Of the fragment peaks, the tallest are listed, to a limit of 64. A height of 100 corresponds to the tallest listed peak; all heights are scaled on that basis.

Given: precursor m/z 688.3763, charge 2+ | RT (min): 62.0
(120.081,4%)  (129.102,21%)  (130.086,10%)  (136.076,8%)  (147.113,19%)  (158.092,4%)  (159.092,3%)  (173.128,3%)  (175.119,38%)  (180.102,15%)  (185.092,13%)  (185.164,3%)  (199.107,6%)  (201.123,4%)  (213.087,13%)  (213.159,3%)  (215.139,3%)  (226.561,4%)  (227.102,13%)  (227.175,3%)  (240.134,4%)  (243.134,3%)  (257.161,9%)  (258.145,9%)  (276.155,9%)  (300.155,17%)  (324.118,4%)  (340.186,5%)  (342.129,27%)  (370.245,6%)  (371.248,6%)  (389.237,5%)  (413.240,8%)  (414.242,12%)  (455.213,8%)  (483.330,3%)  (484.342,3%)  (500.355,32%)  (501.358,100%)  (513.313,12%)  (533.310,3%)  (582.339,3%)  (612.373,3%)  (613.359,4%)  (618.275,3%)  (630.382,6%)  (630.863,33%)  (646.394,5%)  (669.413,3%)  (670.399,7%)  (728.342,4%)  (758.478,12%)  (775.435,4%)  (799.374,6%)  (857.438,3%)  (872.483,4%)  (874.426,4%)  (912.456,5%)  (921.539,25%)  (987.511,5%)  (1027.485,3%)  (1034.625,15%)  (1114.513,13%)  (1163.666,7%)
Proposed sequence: DPELYKQLLEK
Conf.: 99%
Mods: none; Formula: C63H102N14O20; Precursor error: -1.0 ppm; Explained intensity: 44%; Bonds covered: 10 of 10; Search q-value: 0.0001; Source protein: Small ribosomal subunit protein uS15 (rpsO, H9UEM3); Protein's organism: Fervidobacterium pennivorans; Neutral mass: 1374.738 Da
Explained peaks: [(129.102, "y1-H2O"), (130.086, "y1-NH3"), (136.076, "imm Y"), (147.113, "y1"), (185.092, "a2"), (213.087, "b2"), (258.145, "y2-H2O"), (276.155, "y2"), (324.118, "b3-H2O"), (340.186, "internal-PEL"), (342.129, "b3"), (370.245, "internal-KQL"), (389.237, "y3"), (455.213, "b4"), (483.330, "internal-KQLL"), (533.310, "internal-LYKQ"), (582.339, "y9++"), (612.373, "y5-H2O"), (613.359, "y5-NH3"), (618.275, "b5"), (630.382, "y5"), (630.863, "y10++"), (758.478, "y6"), (874.426, "b7"), (921.539, "y7"), (987.511, "b8"), (1034.625, "y8"), (1163.666, "y9")]
Likely also present: LM[Oxidation]SDLANEFYR (2+, m/z 687.82): y1 175.119, y6 799.374, y7 912.456, y8 1027.485, y9 1114.513

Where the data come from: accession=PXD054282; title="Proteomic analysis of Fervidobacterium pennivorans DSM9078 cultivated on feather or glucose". The sample analysed here came from Fervidobacterium pennivorans DSM 9078. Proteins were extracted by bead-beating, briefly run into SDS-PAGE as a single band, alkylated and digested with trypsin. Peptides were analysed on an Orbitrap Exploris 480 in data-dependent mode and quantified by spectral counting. Peptides were generated by digestion with trypsin. The experiment used Orbitrap Exploris 480 as its mass spectrometer.